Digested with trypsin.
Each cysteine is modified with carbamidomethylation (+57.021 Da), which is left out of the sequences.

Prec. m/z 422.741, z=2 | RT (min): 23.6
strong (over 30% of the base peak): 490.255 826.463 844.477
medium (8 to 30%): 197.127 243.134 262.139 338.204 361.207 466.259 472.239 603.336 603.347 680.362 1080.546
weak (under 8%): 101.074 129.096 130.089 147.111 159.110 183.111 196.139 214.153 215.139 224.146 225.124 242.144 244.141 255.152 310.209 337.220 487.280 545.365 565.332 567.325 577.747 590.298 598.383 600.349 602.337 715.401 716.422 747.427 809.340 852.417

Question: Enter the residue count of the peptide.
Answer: The peptide is 7 residues long.

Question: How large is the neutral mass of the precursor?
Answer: Applying (m/z − 1.00728) × 2 yields 843.467 Da.

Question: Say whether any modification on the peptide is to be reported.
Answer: No reportable modification.

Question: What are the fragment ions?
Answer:
147.11 → y1
262.14 → y2
361.21 → y3
490.26 → y4
603.34 → y5
716.42 → y6
472.24 → y4-H2O
225.12 → b2-NH3
337.22 → b3-H2O
338.20 → b3-NH3
466.26 → b4-H2O
565.33 → b5-H2O
680.36 → b6-H2O
214.15 → a2
844.48 → parent

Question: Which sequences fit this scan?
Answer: QLIEVDK
Assignment confidence: 0.99

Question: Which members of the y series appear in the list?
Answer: y1, y2, y3, y4, y5 and y6.

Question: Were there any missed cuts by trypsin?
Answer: No missed cleavages.